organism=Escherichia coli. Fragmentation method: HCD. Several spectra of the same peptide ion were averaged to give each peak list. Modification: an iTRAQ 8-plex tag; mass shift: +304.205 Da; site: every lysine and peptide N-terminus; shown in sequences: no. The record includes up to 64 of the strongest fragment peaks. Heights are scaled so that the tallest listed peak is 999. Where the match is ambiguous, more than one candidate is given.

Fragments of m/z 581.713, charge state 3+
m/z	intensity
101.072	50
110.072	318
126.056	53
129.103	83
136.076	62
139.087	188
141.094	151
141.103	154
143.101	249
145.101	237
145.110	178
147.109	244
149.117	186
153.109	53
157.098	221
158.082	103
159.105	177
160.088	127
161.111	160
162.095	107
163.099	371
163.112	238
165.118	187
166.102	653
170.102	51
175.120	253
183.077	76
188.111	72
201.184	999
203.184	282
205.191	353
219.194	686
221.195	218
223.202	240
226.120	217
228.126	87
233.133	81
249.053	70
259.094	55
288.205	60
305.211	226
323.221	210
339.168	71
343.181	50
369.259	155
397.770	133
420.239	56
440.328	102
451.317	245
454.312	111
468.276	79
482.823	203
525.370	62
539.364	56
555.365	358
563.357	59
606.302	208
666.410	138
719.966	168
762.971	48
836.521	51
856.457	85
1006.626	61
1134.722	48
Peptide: KGLGIGGTK [90%]
PTMs: only the fixed ones; Chemical formula: C57[13C]21H139N20[15N]3O20; Theoretical neutral mass: 1742.1182 Da; Share of listed intensity explained: 12%; Species: Escherichia coli
Fragment annotation: y1 451.317, y4 666.410, y6 836.521, y8 1006.626, b1²⁺ 369.259, b2²⁺ 397.770, b3²⁺ 454.312, b4²⁺ 482.823, b5²⁺ 539.364, whole tag 305.211